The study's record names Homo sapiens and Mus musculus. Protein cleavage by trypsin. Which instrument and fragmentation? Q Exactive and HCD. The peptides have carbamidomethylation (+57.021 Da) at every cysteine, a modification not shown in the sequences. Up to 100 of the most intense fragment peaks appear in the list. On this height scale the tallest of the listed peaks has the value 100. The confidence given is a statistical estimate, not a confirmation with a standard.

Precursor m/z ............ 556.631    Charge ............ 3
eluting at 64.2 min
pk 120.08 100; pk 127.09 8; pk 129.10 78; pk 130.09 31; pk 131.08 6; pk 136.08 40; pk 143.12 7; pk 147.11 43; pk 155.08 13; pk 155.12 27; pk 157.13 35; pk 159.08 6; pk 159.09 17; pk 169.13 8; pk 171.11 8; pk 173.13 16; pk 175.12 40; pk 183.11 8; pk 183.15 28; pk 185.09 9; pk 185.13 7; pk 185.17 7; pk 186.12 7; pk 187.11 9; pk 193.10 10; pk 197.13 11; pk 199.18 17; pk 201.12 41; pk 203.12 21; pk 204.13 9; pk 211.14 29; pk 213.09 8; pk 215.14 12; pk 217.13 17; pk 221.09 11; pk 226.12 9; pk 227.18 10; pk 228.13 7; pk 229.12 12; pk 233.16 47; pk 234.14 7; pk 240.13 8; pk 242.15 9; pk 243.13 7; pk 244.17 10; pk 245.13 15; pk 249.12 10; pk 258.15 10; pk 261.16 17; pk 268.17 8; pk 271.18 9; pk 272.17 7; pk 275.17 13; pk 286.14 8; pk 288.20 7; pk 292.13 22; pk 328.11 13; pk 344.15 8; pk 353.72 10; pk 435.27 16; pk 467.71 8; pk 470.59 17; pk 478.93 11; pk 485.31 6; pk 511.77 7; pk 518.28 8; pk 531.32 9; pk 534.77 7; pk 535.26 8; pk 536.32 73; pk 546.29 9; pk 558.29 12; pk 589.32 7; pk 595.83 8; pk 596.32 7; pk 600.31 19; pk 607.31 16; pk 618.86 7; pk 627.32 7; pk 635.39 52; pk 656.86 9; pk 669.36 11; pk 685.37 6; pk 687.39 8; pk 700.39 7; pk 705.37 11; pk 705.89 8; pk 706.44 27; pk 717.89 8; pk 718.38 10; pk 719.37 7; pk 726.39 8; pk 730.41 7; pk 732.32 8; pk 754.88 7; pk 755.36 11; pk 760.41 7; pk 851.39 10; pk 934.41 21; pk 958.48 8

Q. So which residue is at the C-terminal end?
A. Arginine, symbol R.

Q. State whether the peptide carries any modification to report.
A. Nope.

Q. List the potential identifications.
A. TTKEFPDDVVTFIR
Confidence: fairly confident

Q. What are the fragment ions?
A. 175.12 y1; 288.20 y2; 435.27 y3; 536.32 y4; 635.39 y5; 607.31 b5; 934.41 b8; 467.71 b8++; 271.18 y2-NH3; 185.09 b2-H2O; 328.11 internal PDD; 120.08 imm F

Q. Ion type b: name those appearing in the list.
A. b5 and b8.

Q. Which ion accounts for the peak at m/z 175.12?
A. The annotation at m/z 175.12 is y1, which stands for the last residue (R), charge 1+.

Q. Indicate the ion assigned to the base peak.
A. You are looking at imm F at m/z 120.08, which corresponds to the immonium ion of phenylalanine.